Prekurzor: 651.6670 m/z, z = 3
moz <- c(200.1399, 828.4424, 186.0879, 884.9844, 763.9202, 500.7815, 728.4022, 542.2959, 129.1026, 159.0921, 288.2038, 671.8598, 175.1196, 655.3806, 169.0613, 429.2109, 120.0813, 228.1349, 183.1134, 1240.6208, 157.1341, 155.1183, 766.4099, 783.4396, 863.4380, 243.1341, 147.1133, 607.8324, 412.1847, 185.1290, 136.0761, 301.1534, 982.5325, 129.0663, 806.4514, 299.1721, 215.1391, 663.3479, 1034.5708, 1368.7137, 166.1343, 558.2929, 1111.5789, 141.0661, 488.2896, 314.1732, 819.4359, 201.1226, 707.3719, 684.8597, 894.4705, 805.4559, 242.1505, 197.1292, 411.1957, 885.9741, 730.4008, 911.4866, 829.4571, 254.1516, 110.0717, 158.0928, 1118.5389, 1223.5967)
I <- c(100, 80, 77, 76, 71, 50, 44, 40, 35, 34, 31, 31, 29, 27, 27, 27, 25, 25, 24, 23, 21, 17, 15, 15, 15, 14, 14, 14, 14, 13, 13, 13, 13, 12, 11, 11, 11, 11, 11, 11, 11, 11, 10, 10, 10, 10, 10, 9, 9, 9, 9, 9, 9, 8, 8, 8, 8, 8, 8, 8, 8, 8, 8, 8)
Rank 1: NLGNWKEEAQQLLQN(-17.03)GK
Probability: 65%
Other possibilities: NLGNWKEEAQQLLQ(-17.03)NGK (confidence 5%)
Annotated peaks under the best match: 200.1399: a2 | 542.2959: y5 | 129.1026: y1-H2O | 159.0921: imm(W) | 655.3806: y6 | 429.2109: y4 | 228.1349: b2 | 1240.6208: y11 | 766.4099: y7-NH3 | 783.4396: y7 | 863.4380: y15++ | 147.1133: y1 | 412.1847: y4-NH3 | 301.1534: y3 | 982.5325: y9 | 1368.7137: y12 | 1111.5789: y10 | 684.8597: y12++ | 894.4705: y8-NH3 | 1223.5967: y11-NH3

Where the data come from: Species: Homo sapiens. Protein digestion was performed with trypsin. The instrument was Q Exactive HF.